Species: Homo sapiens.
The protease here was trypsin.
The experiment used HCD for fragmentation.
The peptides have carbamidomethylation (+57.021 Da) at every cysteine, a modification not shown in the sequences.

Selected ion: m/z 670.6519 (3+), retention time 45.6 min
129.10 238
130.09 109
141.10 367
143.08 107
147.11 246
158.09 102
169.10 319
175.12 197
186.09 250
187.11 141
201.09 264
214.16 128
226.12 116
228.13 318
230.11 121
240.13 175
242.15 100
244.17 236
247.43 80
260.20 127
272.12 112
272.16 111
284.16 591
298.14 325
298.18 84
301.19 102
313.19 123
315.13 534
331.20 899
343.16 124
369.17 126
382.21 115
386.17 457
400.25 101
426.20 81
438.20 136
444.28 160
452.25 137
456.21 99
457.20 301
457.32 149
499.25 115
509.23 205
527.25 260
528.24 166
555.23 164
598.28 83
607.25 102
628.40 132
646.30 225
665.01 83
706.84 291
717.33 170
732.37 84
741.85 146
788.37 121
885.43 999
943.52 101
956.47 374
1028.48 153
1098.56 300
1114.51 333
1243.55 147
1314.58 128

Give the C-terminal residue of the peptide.
Lysine (K)

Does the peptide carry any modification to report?
Yes, the peptide bears carbamylation on the N-terminus.

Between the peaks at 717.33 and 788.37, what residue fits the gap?
Taking the difference yields 71.04, in agreement with alanine (A), residue mass 71.04.

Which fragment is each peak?
y1 +K 147.11 | y3 +PS 331.20 | y6 +GEE 646.30 | y7 +A 717.33 | y8 +A 788.37 | y9 +P 885.43 | y10 +A 956.47 | y16++ 741.85 | b2 +(carb)-AA 186.09 | b3 +E 315.13 | b4 +A 386.17 | b5 +A 457.20 | b6 +A 528.24 | y1-H2O 129.10 | y1-NH3 130.09 | y3-H2O 313.19 | a2 158.09 | int. SAA 230.11 | int. AAP 240.13 | int. AEA 272.12 | int. PAE 298.14 | int. AEAA 343.16 | int. APAE 369.17 | int. PAAGE 426.20 | int. PAESA 456.21 | int. PAESAA 527.25

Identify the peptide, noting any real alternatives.
(carb)-AAEAAAAPAESAAPAAGEEPSK, 0.99

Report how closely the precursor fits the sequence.
Against the calculated m/z of 670.6519, the error is 0.0 ppm.

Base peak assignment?
m/z 885.43 = y9; the last 9 residues (PAAGEEPSK), charge 1+.

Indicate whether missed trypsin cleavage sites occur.
None were missed.

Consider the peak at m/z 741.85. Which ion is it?
The signal at m/z 741.85 corresponds to y16++, namely the last 16 residues (APAESAAPAAGEEPSK), charge 2+.